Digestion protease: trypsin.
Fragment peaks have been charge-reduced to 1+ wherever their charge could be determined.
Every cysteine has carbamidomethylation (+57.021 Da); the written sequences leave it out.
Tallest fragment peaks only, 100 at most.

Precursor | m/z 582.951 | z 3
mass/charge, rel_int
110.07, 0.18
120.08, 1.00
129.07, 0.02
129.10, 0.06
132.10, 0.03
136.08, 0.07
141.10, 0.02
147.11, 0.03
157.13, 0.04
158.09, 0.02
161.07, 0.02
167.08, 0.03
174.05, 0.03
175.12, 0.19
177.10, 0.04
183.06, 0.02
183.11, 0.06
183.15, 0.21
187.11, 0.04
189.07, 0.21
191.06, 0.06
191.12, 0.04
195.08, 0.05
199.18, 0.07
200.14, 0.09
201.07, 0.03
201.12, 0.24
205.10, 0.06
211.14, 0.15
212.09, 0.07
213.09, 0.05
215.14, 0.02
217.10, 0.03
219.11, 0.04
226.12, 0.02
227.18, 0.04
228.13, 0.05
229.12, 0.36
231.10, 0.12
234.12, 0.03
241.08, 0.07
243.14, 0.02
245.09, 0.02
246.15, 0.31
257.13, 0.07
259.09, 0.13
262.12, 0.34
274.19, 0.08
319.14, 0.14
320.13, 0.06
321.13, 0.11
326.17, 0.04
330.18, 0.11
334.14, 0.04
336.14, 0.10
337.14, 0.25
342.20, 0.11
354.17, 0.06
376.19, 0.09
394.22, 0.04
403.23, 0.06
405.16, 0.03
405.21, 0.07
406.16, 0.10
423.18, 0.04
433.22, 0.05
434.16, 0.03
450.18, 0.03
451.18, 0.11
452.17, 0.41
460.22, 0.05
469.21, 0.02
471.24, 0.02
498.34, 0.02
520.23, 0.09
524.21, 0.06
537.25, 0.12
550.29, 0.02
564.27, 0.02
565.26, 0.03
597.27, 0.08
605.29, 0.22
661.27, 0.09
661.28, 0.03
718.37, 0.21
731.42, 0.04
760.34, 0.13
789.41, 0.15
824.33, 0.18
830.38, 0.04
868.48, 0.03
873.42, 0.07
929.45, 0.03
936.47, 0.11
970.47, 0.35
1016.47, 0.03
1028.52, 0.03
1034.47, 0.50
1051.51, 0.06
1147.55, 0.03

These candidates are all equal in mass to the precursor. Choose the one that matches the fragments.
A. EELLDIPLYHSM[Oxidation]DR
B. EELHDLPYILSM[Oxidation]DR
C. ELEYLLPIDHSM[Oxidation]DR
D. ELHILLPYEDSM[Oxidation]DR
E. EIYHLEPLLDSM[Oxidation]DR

A, EELLDIPLYHSM[Oxidation]DR. The counts of b and y ions that match are 8 for A, 3 for B, 4 for C, 4 for D and 4 for E.

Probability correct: 0.99
Identified fragments: 110.07 imm. H; 136.08 imm. Y; 158.09 y1-NH3; 175.12 y1; 231.10 a2; 241.08 b2-H2O; 259.09 b2; 354.17 b3-H2O; 460.22 y4-CH4SO; 469.21 y7 2+; 524.21 y4; 597.27 y5-CH4SO; 661.27 y5; 760.34 y6-CH4SO; 824.33 y6; 873.42 y7-CH4SO; 970.47 y8-CH4SO; 1016.47 y8-H2O; 1034.47 y8; 1147.55 y9